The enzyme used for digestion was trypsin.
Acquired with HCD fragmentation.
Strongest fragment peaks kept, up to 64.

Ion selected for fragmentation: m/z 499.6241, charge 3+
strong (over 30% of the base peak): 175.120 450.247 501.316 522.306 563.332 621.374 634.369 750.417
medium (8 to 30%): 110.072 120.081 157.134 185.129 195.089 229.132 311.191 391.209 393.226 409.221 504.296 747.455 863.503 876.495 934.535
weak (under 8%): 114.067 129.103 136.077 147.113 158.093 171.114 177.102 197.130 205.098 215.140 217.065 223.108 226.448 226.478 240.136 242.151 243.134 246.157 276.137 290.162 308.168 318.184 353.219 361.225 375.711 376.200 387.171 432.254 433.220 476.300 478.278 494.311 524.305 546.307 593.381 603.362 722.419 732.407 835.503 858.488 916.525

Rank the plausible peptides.
HGLTLVELALGFAR (confidence 0.99)

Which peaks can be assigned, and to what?
y1 at 175.120, y2 at 246.157, y3 at 393.226, y4 at 450.247, y5 at 563.332, y6 at 634.369, y7 at 747.455, y8 at 876.495, b2 at 195.089, b4 at 409.221, b5 at 522.306, b6 at 621.374, b6++ at 311.191, b7 at 750.417, b7++ at 375.711, b8 at 863.503, b8++ at 432.254, b9 at 934.535, y1-NH3 at 158.093, y2-NH3 at 229.132, y3-NH3 at 376.200, y4-NH3 at 433.220, y5-NH3 at 546.307, y8-H2O at 858.488, b3-H2O at 290.162, b4-H2O at 391.209, b5-H2O at 504.296, b6-H2O at 603.362, b7-H2O at 732.407, b9-H2O at 916.525, a5 at 494.311, a6 at 593.381, a7 at 722.419, a8 at 835.503, internal LA-CO at 157.134, internal GL at 171.114, internal GF-CO at 177.102, internal LA at 185.129, internal LT-H2O at 197.130, internal GF at 205.098, internal LT at 215.140, internal ALG at 242.151, internal EL at 243.134, internal GFA at 276.137, internal LGF at 318.184, imm H at 110.072, imm F at 120.081